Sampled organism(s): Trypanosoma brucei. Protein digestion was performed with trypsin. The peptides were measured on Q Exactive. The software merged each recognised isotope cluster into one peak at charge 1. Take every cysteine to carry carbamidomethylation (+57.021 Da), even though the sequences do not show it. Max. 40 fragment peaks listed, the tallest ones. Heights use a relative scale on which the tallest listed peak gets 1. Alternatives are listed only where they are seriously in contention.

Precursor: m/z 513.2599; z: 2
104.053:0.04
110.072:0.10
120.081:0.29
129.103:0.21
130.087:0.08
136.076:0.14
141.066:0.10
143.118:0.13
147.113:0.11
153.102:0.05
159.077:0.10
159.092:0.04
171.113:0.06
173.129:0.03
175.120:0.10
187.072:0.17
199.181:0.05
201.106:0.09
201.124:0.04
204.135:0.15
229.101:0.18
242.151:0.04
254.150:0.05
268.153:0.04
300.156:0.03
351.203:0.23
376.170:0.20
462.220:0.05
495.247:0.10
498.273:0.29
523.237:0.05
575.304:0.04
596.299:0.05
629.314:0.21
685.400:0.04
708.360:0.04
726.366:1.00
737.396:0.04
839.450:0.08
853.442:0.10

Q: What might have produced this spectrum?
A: ADLPMFFGK [0.99]

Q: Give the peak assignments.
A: 104.053 -> imm M, 120.081 -> imm F, 129.103 -> y1-H2O, 130.087 -> y1-NH3, 147.113 -> y1, 159.077 -> a2, 187.072 -> b2, 201.106 -> internal PM-CO, 204.135 -> y2, 229.101 -> internal PM, 300.156 -> b3, 351.203 -> y3, 376.170 -> internal PMF, 498.273 -> y4, 523.237 -> internal PMFF, 629.314 -> y5, 726.366 -> y6, 839.450 -> y7